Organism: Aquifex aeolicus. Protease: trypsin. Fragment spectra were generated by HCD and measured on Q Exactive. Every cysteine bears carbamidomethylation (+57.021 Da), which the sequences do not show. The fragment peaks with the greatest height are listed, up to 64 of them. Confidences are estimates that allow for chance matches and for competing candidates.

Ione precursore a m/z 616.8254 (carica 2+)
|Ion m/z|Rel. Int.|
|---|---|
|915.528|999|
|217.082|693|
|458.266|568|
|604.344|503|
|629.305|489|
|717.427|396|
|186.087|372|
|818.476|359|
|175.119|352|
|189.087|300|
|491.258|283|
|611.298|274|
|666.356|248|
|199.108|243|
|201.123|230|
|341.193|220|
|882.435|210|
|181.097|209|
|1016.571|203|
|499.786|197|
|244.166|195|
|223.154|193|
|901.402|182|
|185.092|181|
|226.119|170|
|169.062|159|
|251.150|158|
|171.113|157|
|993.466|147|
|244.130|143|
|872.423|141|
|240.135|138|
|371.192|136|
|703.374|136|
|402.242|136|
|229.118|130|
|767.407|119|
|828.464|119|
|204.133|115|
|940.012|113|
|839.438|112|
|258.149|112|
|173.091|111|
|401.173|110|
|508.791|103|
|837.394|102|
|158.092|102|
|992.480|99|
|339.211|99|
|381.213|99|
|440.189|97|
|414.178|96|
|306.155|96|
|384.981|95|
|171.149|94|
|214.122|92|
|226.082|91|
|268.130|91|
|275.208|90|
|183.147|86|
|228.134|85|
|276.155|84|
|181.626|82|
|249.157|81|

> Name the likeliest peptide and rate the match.
SETPTLLTNTR
How sure: secure, 99%

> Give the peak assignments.
y1+	175.119
y4+	491.258
y5+	604.344
y6+	717.427
y7+	818.476
y8+	915.528
y8++	458.266
y9+	1016.571
y9++	508.791
b2+	217.082
y1-NH3+	158.092
y9-H2O++	499.786
b6-H2O+	611.298
a2+	189.087
int TP-CO	171.113
int TP-H2O	181.097
int TP	199.108

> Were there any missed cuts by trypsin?
Count: 0.

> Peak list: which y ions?
y1, y4, y5, y6, y7, y8 and y9.

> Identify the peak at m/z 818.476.
It is y7+ at m/z 818.476: the last 7 residues (TLLTNTR), charge 1+.